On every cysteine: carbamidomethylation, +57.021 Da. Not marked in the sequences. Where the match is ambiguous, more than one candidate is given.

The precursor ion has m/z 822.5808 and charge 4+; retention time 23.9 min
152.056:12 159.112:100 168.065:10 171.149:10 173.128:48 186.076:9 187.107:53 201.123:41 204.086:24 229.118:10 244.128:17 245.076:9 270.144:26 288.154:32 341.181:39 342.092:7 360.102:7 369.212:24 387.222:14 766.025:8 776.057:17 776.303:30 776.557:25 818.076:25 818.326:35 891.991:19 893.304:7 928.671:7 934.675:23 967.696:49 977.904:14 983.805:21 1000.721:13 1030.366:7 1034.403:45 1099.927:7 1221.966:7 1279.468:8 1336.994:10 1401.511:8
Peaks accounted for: 893.304: y9, 1030.366: y10, 1099.927: y20^2, 1221.966: y22^2, 1279.468: y23^2, 1336.994: y24^2, 1401.511: y25^2, 934.675: y25^3, 967.696: y26^3, 1000.721: y27^3, 1034.403: y28^3, 776.057: y28^4, 187.107: b2, 288.154: b3, 387.222: b4, 270.144: b3-18, 369.212: b4-18, 159.112: a2, 818.076: prec-18^4, 818.326: prec-17^4, 173.128: int. VT-28, 201.123: int. VT, 229.118: int. VE, 245.076: int. ED, 342.092: int. EDD-18, 360.102: int. EDD, 776.303: y28^4 M+1, 776.557: y28^4 M+2
Peptide call: SVTVVEDDEDEDGDDLLHHHHGSHCSSSGD
Probability: 90%
Mods: only the fixed ones
Calculated monoisotopic mass: 3286.2977 Da
Error: -1.1 ppm
Cleavages seen: 10 of 29
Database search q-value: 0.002
Peptide ends: one end was not made by the enzyme

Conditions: Protein cleavage by trypsin. Fragmentation mode: HCD.